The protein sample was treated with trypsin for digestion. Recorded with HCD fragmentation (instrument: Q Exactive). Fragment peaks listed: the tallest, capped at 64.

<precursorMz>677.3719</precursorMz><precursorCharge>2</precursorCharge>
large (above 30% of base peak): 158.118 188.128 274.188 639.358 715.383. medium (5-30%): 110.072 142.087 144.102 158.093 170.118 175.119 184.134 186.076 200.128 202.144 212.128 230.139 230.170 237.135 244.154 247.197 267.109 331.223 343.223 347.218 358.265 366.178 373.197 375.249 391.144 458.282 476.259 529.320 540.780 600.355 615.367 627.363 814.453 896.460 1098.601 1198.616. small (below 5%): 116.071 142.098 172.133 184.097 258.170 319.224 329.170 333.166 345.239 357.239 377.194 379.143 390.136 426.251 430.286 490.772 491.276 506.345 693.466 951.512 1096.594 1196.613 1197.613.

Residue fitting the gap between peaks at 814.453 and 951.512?
Here the gap is 137.059, a match for histidine (H) with its residue mass of 137.059.

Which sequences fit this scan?
[TMT6plex]-K[Succinyl]AADVHEVR (fairly high, 90%)

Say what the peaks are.
ion	m/z
imm H	110.07
y1-NH3	158.09
y1	175.12
cleaved tag	230.17
y2	274.19
int VHE	366.18
a1	430.29
b1	458.28
b6++	476.26
b2	529.32
b7++	540.78
b3	600.36
y5	639.36
b4	715.38
b5	814.45
y8	896.46
b6	951.51

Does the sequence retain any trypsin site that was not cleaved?
No, none.

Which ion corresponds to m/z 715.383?
m/z 715.383 represents b4, namely the first 4 residues (KAAD), charge 1+.